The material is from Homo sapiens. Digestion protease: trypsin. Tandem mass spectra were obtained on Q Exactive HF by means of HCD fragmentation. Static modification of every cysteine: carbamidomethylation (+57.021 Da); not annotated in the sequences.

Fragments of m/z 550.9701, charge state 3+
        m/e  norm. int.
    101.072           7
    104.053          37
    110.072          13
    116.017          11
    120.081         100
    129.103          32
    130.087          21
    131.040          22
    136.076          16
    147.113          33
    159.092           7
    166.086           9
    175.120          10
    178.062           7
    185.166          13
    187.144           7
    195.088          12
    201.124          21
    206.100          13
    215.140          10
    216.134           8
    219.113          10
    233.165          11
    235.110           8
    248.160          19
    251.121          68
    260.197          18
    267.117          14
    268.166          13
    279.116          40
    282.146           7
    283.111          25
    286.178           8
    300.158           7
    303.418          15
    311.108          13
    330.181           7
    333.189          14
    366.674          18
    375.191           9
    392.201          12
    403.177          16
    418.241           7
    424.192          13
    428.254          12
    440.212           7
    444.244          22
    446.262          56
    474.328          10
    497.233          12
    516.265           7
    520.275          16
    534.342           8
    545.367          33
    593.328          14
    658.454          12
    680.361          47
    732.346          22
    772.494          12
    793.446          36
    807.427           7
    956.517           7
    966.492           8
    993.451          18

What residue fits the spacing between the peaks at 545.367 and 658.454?
They sit 113.087 apart, and that matches leucine or isoleucine (L/I) (residue mass 113.084).

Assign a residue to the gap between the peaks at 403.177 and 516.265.
The separation is 113.088, consistent with leucine or isoleucine (L/I) at residue mass 113.084.

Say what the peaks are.
147.113 -> y(1), 260.197 -> y(2), 187.144 -> y(3)++, 474.328 -> y(4), 545.367 -> y(5), 658.454 -> y(6), 772.494 -> y(7), 195.088 -> b(2), 403.177 -> b(4), 516.265 -> b(5), 732.346 -> b(7), 366.674 -> b(7)++, 440.212 -> b(8)++, 993.451 -> b(9), 497.233 -> b(9)++, 129.103 -> y(1)-H2O, 130.087 -> y(1)-NH3, 300.158 -> b(6)-H2O++, 375.191 -> a(4), 268.166 -> IAT-H2O internal, 286.178 -> IAT internal, 110.072 -> imm(H), 120.081 -> imm(F)

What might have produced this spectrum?
GHAHLTDFNIATIIK (99%)

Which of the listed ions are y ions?
y1, y2, y3, y4, y5, y6 and y7.

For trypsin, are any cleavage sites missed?
It has none.